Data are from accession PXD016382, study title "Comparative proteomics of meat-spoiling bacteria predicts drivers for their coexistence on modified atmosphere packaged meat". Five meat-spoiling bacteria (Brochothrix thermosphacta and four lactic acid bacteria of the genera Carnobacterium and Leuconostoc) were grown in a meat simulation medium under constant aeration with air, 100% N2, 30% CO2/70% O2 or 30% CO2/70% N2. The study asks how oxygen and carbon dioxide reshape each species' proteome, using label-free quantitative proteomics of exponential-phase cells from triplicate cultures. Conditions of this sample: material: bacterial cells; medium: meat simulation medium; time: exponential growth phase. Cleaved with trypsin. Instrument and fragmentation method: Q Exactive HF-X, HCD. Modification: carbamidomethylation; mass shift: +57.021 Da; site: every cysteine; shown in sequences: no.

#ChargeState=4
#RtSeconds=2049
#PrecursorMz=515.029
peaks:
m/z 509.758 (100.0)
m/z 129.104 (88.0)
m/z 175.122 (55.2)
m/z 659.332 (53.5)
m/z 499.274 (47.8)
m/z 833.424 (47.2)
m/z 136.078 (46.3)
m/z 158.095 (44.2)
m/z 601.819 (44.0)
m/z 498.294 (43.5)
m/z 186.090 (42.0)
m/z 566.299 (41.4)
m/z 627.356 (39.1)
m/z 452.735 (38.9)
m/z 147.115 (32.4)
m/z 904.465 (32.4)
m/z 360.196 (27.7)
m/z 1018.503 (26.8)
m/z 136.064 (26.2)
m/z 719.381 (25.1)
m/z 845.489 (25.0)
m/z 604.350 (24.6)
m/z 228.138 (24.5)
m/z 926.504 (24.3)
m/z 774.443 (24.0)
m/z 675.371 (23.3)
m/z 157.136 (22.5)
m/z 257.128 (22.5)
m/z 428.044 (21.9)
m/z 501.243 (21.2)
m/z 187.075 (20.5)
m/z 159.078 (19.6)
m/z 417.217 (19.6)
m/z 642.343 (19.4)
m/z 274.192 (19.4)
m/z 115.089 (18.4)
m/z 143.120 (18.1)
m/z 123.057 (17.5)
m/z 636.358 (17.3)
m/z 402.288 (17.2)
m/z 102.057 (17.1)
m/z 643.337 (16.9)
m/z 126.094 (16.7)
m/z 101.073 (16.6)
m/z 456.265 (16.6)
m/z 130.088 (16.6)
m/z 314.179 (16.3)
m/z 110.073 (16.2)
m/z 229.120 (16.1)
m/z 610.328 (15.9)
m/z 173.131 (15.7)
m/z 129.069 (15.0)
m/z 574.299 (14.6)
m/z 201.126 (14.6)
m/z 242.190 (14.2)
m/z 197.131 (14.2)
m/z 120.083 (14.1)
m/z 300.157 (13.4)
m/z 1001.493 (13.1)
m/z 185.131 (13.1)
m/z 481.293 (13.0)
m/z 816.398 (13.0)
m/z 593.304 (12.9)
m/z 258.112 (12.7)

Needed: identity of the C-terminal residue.
That is arginine (R).

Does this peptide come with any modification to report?
No, there is none to report.

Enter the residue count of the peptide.
The peptide has 18 residues.

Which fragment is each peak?
175.122 is y_1+ +R, 274.192 is y_2+ +V, 402.288 is y_3+ +K, 604.350 is y_5+ +SD, 719.381 is y_6+ +D, 360.196 is y_6++, 833.424 is y_7+ +N, 417.217 is y_7++, 904.465 is y_8+ +A, 452.735 is y_8++, 1018.503 is y_9+ +N, 509.758 is y_9++, 566.299 is y_10++ +L, 601.819 is y_11++ +A, 659.332 is y_12++ +D, 242.190 is b_2+ +LK, 627.356 is b_5+ +QEQ, 314.179 is b_5++, 926.504 is b_8+ +IDA, 158.095 is y_1-NH3+, 816.398 is y_7-NH3+, 501.243 is y_9-NH3++, 593.304 is y_11-NH3++, 610.328 is b_5-NH3+, 157.136 is AL-CO internal, 159.078 is DA-CO internal, 185.131 is AL internal, 186.090 is NA internal, 187.075 is DA internal, 201.126 is ID-CO internal, 228.138 is LN internal, 229.120 is ID internal, 258.112 is QE internal, 300.157 is IDA internal, 101.073 is Q immonium, 102.057 is E immonium

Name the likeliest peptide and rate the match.
* LKQEQIDALNANDSDKVR	confident

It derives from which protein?
DNA primase (dnaG, A0A2X0PY11, Brochothrix thermosphacta), residues 572 to 589.